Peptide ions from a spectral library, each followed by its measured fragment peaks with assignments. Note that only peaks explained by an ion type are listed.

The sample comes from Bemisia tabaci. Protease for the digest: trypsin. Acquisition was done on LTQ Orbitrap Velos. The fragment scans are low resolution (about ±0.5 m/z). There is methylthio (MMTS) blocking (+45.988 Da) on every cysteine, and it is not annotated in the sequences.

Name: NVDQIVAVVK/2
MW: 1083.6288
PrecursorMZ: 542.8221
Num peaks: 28
186.12 135 a2
214.13 137 b2
246.27 46 y2
416.48 92 y4
417.50 12 y4 isotope
457.30 35 b4
485.89 49 y9²⁺
515.35 135 y5
516.33 18 y5 isotope
533.96 133 precursor-H2O²⁺
570.28 56 b5
571.33 11 b5 isotope
628.45 97 y6
629.55 19 y6 isotope
652.39 22 b6-NH3
669.30 63 b6
670.49 20 b6 isotope
740.55 28 b7
756.50 92 y7
757.45 15 y7 isotope
822.44 24 b8-NH3
839.40 81 b8
840.46 22 b8 isotope
854.51 20 y8-NH3
871.47 999 y8
872.43 210 y8 isotope
938.41 72 b9
939.46 20 b9 isotope
Confidence in the match: 0.99